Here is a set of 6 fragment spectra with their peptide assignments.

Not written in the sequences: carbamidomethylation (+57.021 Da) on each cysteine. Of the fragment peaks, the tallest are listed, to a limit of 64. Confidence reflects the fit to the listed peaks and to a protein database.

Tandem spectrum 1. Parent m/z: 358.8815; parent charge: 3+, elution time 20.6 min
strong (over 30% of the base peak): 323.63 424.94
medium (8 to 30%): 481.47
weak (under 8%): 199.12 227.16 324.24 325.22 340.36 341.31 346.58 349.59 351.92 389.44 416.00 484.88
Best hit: ILANSGFKPK (very likely)
Modified residues: none
Elemental formula: C50H83N13O13
Monoisotopic mass: 1073.6233 Da
Bond coverage: 2 of 9
Neutral mass: 1073.623 Da
Order not shown by the fragments: A3-K10
Marked peaks:
m/z 199.12: a2
m/z 424.94: y8++
m/z 481.47: y9++

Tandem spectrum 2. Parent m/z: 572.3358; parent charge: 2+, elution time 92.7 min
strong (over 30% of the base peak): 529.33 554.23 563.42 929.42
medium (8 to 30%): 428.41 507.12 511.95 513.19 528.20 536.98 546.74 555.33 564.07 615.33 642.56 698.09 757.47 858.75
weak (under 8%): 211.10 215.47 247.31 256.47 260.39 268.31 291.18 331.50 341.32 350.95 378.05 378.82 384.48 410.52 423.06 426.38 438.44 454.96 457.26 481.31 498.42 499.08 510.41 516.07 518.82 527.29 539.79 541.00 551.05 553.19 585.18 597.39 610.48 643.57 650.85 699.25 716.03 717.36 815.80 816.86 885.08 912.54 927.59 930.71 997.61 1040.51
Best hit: LTATDLTPALK (near certain)
Modified residues: none
Elemental formula: C51H90N12O17
Monoisotopic mass: 1142.6547 Da
Bond coverage: 9 of 10
Neutral mass: 1142.657 Da
Order not shown by the fragments: L1-T2
Marked peaks:
m/z 260.39: y2
m/z 268.31: b3-H2O
m/z 331.50: y3
m/z 428.41: y4
m/z 507.12: y10-H2O++
m/z 529.33: y5
m/z 563.42: precursor-H2O++
m/z 597.39: b6-H2O
m/z 615.33: b6
m/z 642.56: y6
m/z 643.57: y6 iso1
m/z 757.47: y7
m/z 858.75: y8
m/z 912.54: y9-NH3
m/z 929.42: y9
m/z 997.61: b10

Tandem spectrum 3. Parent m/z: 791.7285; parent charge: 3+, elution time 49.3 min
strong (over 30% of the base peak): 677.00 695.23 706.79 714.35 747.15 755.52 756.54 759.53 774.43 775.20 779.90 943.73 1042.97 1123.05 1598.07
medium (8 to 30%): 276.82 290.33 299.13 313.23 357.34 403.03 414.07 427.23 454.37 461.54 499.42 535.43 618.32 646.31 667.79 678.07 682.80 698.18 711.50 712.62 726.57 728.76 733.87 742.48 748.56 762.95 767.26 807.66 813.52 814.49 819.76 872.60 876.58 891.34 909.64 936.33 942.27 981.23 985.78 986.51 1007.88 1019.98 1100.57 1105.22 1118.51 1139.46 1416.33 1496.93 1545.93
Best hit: QCVVPASGGTLSDSAAIQEVLDR (very likely)
Modified residues: only the fixed ones
Elemental formula: C98H165N29O37S
Monoisotopic mass: 2372.1642 Da
Bond coverage: 5 of 22
Neutral mass: 2372.164 Da
Order not shown by the fragments: C2-A16, I17-E19, D22-R23
Marked peaks:
m/z 290.33: y2
m/z 403.03: y3
m/z 706.79: b15-H2O++
m/z 742.48: b7 or b16-H2O++
m/z 759.53: y6 or y14++
m/z 872.60: y7
m/z 936.33: b19++
m/z 943.73: y8 or y19++
m/z 1042.97: y21++ or b21++
m/z 1123.05: y22++
m/z 1139.46: b12-H2O

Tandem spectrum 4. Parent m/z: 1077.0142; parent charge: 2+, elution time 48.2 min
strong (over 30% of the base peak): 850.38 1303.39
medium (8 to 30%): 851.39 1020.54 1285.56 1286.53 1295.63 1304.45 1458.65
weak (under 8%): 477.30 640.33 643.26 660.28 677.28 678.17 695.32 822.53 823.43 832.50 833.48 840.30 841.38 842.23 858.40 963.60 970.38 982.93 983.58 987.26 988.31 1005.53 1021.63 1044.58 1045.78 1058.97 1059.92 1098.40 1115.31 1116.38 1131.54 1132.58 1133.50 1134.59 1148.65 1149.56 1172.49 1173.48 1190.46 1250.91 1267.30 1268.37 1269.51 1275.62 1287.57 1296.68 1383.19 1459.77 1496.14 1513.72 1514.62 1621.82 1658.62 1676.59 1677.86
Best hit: TSQTNYYFQGIPLYDQSK (near certain)
Modified residues: none
Elemental formula: C98H141N23O32
Monoisotopic mass: 2152.0113 Da
Bond coverage: 9 of 17
Neutral mass: 2152.014 Da
Order not shown by the fragments: T1-N5, P12-L13, D15-K18
Marked peaks:
m/z 477.30: y4
m/z 640.33: y5
m/z 695.32: b6
m/z 841.38: b7-NH3
m/z 842.23: b7-NH3 iso1
m/z 850.38: y7
m/z 851.39: y7 iso1
m/z 858.40: b7
m/z 963.60: y8
m/z 987.26: b8-H2O
m/z 1005.53: b8
m/z 1020.54: y9
m/z 1021.63: y9 iso1
m/z 1115.31: b9-H2O
m/z 1131.54: y10-NH3
m/z 1132.58: y10-NH3 iso1
m/z 1133.50: b9
m/z 1134.59: b9 iso1
m/z 1148.65: y10
m/z 1149.56: y10 iso1
m/z 1172.49: b10-H2O
m/z 1285.56: b11-H2O
m/z 1286.53: b11-NH3
m/z 1287.57: b11-NH3 iso1
m/z 1295.63: y11
m/z 1296.68: y11 iso1
m/z 1303.39: b11
m/z 1304.45: b11 iso1
m/z 1458.65: y12
m/z 1459.77: y12 iso1
m/z 1513.72: b13
m/z 1514.62: b13 iso1
m/z 1621.82: y13

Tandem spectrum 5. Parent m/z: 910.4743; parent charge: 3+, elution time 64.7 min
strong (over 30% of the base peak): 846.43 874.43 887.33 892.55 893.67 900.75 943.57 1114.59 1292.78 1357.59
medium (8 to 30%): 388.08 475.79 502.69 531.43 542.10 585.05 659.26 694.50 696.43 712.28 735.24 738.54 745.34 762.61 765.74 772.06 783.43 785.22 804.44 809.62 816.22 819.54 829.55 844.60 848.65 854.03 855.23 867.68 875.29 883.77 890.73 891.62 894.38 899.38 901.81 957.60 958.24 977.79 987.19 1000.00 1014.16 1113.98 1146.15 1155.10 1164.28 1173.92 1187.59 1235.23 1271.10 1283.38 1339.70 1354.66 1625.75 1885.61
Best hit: VLDGTGAGSNAGVLDGLQFIINDVQQK (very likely)
Modified residues: none
Elemental formula: C118H193N33O41
Monoisotopic mass: 2728.4032 Da
Bond coverage: 7 of 26
Neutral mass: 2728.401 Da
Order not shown by the fragments: V1-A11, G12-V13, L14-Q18, N22-D23, V24-K27
Marked peaks:
m/z 816.22: y14++
m/z 844.60: y7
m/z 887.33: b19++
m/z 894.38: y16++
m/z 943.57: b11 or b20++
m/z 957.60: y8
m/z 977.79: y18-H2O++
m/z 1000.00: b21++
m/z 1114.59: b23++
m/z 1164.28: b24++ or y23-H2O++
m/z 1283.38: b26-H2O++
m/z 1625.75: b18

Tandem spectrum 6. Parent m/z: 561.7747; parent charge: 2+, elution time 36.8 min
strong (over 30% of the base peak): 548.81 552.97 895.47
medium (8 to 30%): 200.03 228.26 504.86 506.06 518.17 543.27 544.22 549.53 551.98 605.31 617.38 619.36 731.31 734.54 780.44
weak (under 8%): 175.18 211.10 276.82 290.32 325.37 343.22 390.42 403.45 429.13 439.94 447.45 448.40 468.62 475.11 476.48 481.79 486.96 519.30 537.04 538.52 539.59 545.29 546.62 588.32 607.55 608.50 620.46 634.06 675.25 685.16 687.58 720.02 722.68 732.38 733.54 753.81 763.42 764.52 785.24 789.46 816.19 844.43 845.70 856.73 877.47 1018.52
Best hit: NLDYVDLDR (near certain)
Modified residues: none
Elemental formula: C48H75N13O18
Monoisotopic mass: 1121.5353 Da
Bond coverage: 8 of 8
Neutral mass: 1121.535 Da
Order not shown by the fragments: none
Marked peaks:
m/z 175.18: y1
m/z 200.03: a2
m/z 211.10: b2-NH3
m/z 228.26: b2
m/z 290.32: y2
m/z 343.22: b3
m/z 403.45: y3
m/z 504.86: y8++
m/z 506.06: b4
m/z 518.17: y4
m/z 519.30: y4 iso1
m/z 552.97: precursor-H2O++
m/z 588.32: b5-NH3
m/z 605.31: b5
m/z 617.38: y5
m/z 763.42: y6-NH3
m/z 780.44: y6
m/z 877.47: y7-H2O
m/z 895.47: y7

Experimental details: The sample comes from Verticillium longisporum. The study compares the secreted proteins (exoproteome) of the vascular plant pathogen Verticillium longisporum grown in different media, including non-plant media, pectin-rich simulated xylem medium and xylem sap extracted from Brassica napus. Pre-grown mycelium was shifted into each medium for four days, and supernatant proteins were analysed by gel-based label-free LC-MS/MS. Sample details: strain: Vl43; material: culture supernatant (exoproteome); medium: simulated xylem medium; time: 4 days in test medium after 4 days pre-culture. Protease used: trypsin. Spectra were recorded on LTQ Orbitrap Velos using CID fragmentation. The fragment scans are low resolution (about ±0.5 m/z).